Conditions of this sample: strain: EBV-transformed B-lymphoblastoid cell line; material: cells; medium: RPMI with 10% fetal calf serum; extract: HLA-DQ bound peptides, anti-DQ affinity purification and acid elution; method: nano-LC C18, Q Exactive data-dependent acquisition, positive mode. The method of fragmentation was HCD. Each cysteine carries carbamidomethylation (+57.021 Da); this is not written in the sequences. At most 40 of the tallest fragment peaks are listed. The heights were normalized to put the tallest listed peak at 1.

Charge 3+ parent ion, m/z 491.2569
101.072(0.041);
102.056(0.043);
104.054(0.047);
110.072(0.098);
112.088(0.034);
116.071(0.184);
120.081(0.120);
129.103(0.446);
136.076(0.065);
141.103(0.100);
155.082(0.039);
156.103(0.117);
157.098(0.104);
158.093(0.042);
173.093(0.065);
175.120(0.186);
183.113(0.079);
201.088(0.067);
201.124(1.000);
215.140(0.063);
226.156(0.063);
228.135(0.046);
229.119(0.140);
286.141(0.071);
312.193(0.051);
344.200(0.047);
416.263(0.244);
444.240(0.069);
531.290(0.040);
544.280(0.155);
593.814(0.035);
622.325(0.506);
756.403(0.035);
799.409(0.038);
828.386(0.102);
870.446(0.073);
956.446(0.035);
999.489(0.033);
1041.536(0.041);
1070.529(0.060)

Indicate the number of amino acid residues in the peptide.
Peptide length = 14 residues.

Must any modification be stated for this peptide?
Modifications to report: none.

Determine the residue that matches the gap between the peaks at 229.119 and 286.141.
A gap of 57.022 fits glycine (G), residue mass 57.021.

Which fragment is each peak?
m/z 175.120: y1
m/z 416.263: y4
m/z 531.290: y5
m/z 344.200: y6 2+
m/z 444.240: y8 2+
m/z 544.280: y10 2+
m/z 593.814: y11 2+
m/z 622.325: y12 2+
m/z 229.119: b2
m/z 286.141: b3
m/z 158.093: y1-NH3
m/z 799.409: y7-NH3
m/z 870.446: y8-NH3
m/z 999.489: y9-NH3
m/z 1070.529: y10-NH3
m/z 201.124: a2
m/z 129.103: internal-GV-CO
m/z 157.098: internal-GV
m/z 173.093: internal-AE-CO
m/z 201.088: internal-AE
m/z 228.135: internal-GVA
m/z 102.056: imm E
m/z 112.088: imm R-NH3

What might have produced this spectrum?
DIGVAEAERDAGIR - confident

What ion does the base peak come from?
m/z 201.124: a2, the first 2 residues (DI), charge 1+, minus CO.

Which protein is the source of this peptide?
Flotillin-2 (FLOT2, Q14254), residues 180 to 193.